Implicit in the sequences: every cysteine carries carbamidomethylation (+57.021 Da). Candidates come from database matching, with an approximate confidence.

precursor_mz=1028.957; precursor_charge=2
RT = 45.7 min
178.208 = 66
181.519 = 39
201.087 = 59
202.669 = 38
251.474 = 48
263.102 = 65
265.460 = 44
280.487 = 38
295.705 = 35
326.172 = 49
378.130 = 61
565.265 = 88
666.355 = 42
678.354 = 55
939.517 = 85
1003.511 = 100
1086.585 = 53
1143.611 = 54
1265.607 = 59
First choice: AEDDFDVDFPVEIAEM(ox)AK
Posterior probability: 90%
Elemental formula: C90H133N19O34S | Cleavages seen: 5 of 17 | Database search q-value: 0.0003 | Protein match: Uncharacterized protein (Fjoh_2883, A5FFX1) | Residues: 265-282 | Protein's organism: Flavobacterium johnsoniae
Interpreted peaks: 201.09 [b2], 326.17 [internal-PVE], 378.13 [internal-DDF], 565.27 [y5], 678.35 [y6], 939.52 [y9-64], 1003.51 [y9], 1086.59 [y10-64], 1265.61 [y11]

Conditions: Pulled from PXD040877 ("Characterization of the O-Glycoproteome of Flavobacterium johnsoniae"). The sample originates from Flavobacterium johnsoniae UW101. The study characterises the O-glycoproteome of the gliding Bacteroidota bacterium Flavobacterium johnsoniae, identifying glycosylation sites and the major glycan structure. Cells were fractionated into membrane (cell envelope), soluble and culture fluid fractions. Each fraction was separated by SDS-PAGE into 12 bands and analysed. Sample details: strain: UW101; extract: SDS-PAGE gel bands, trypsin digest. Proteins were subjected to digestion with trypsin. Data were collected on Orbitrap Fusion Lumos.